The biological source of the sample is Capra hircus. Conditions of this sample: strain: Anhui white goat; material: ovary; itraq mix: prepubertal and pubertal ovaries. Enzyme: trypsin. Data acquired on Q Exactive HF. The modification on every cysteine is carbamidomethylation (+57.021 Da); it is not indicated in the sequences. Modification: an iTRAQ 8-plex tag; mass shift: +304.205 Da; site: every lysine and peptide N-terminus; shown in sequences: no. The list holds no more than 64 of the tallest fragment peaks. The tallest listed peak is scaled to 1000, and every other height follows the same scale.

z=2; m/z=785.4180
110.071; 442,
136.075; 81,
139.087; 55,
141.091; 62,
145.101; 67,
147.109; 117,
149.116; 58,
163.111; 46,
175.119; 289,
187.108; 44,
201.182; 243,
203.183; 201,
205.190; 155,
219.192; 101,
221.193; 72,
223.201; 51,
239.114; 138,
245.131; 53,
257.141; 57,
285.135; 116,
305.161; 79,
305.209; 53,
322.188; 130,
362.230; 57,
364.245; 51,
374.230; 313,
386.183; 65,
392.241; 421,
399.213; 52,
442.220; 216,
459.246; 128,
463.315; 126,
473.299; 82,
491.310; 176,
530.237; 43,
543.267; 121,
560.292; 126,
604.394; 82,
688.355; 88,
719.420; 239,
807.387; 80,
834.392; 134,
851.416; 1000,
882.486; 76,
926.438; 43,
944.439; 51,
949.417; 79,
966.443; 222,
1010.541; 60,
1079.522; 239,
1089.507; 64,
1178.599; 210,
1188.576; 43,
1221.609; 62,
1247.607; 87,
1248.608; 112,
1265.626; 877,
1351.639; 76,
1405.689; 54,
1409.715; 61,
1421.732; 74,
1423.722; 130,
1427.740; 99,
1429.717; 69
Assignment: SVIDYQTHFR (99%)
Chemical formula: C64[13C]7H108N19[15N]O20
Mass error: -2.5 ppm
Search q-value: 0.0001
Labelled peaks:
y1	175.119
y2	322.188
y3	459.246
y4	560.292
y5	688.355
y6	851.416
y7	966.443
y8	1079.522
y9	1178.599
b1	392.241
b2	491.310
b3	604.394
b4	719.420
b5	882.486
b6	1010.541
y2-NH3	305.161
y3-NH3	442.220
y4-NH3	543.267
y6-NH3	834.392
y7-NH3	949.417
b2-H2O	473.299
a1	364.245
a2	463.315
internal TH	239.114
internal HF-CO	257.141
internal HF	285.135
internal THF	386.183
internal YQTH	530.237
Imm-H	110.071
Imm-Y	136.075